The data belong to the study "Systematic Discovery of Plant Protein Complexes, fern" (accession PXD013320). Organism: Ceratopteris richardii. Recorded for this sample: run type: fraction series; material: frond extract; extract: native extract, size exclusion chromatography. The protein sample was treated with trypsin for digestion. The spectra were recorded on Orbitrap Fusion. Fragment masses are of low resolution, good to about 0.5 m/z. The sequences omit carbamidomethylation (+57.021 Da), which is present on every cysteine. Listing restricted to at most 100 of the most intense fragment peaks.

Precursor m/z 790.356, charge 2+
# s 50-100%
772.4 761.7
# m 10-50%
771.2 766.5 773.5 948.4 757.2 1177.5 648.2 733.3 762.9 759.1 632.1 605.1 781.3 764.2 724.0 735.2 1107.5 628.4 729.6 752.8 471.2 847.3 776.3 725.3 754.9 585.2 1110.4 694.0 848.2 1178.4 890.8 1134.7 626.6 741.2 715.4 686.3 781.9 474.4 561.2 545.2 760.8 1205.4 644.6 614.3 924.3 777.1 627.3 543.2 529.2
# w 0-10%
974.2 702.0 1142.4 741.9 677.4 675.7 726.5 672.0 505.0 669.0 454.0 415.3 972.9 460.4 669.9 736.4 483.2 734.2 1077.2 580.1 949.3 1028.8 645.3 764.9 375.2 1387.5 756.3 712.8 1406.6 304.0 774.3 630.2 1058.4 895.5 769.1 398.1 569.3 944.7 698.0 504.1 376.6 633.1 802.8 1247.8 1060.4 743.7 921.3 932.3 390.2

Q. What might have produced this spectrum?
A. AAMETGATAQSDAEAR
Probability: 0.99

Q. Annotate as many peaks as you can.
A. y(3) (375.2); y(6) (648.2); y(7) (776.3); y(8) (847.3); y(9) (948.4); y(12) (1177.5); y(15)^2+ (754.9); b(5) (504.1); b(8) (733.3); b(10) (932.3); b(13) (1205.4); y(6)-18 (630.2); y(11)-18 (1058.4); b(7)-18 (614.3); b(8)-18 (715.4); b(15)-18 (1387.5); b(6)-18 or y(5)-18 (543.2); b(6) or y(5) (561.2); parent-18^2+ (781.3); b(8) isotope (734.2); y(9) isotope (949.3); y(12) isotope (1178.4)

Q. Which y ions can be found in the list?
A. y3, y6, y7, y8, y9, y12 and y15.

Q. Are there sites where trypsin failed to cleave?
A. Count: 0.

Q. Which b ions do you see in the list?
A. b5, b8, b10 and b13.

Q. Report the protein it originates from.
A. DUF1995 domain-containing protein (KP509_04G069900, A0A8T2V0B2), residues 60 to 75.